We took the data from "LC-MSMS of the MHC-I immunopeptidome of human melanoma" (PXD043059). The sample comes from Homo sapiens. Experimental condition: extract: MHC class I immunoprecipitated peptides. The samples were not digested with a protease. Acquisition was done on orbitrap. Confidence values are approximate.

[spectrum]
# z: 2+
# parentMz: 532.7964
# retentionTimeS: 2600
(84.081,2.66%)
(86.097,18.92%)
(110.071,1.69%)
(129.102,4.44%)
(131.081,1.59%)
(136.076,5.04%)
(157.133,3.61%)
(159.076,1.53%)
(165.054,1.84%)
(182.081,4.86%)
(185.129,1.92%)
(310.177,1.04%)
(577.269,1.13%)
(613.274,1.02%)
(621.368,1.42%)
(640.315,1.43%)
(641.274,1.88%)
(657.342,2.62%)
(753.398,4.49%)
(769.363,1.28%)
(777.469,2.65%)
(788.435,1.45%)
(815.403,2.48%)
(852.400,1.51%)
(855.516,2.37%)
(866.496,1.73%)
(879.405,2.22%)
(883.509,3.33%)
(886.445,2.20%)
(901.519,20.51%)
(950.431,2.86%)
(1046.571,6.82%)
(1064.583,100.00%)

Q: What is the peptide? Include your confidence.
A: ASERGRLLY
Certainty: confident
Competing matches: none close

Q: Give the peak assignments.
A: 182.081 [y1], 621.368 [y5], 777.469 [y6], 159.076 [b2], 657.342 [b6], 883.509 [b8], 640.315 [b6-NH3], 753.398 [b7-NH3], 131.081 [a2], 855.516 [a8], 1064.583 [prec], 86.097 [L/I immonium], 136.076 [Y immonium]

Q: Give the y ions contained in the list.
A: y1, y5 and y6.

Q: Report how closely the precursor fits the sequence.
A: m/z (calc) = 532.7960; error = +0.8 ppm.

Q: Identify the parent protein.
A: Aldehyde dehydrogenase 1A1 (ALDH1A1, P00352), residues 82 to 90.